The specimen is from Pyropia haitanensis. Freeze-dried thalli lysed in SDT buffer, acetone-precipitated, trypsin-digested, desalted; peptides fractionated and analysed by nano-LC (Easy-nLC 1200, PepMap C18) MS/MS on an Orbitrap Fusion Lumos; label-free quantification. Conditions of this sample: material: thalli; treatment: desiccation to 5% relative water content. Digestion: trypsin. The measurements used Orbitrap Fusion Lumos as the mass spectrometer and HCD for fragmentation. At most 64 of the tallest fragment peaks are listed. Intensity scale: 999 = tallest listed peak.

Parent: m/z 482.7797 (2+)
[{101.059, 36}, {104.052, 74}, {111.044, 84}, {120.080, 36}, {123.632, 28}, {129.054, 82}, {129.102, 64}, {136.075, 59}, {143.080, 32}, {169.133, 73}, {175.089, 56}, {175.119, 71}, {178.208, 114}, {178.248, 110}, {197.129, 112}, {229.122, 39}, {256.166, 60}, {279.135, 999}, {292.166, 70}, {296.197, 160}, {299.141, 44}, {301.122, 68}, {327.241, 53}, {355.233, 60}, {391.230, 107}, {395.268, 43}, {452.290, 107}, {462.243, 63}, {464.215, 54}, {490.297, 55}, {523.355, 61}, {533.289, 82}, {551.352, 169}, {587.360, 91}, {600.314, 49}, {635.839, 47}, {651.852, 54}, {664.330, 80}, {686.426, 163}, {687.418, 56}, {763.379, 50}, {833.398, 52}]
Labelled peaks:
| m/z | ion |
|---|---|
| 136.075 | immonium Y |
| 279.135 | y2 |
| 292.166 | b2 |
| 296.197 | internal VPV |
| 395.268 | internal VPVV |
| 587.360 | b5 |
| 686.426 | b6 |
Ranking:
#1 YKVPVVPY [very likely, 95%]
PTMs: none | Chemical formula: C49H73N9O11 | Error: +2.0 ppm | Intensity explained: 40% | Observed mass: 963.545 Da | Termini: one end was not made by the enzyme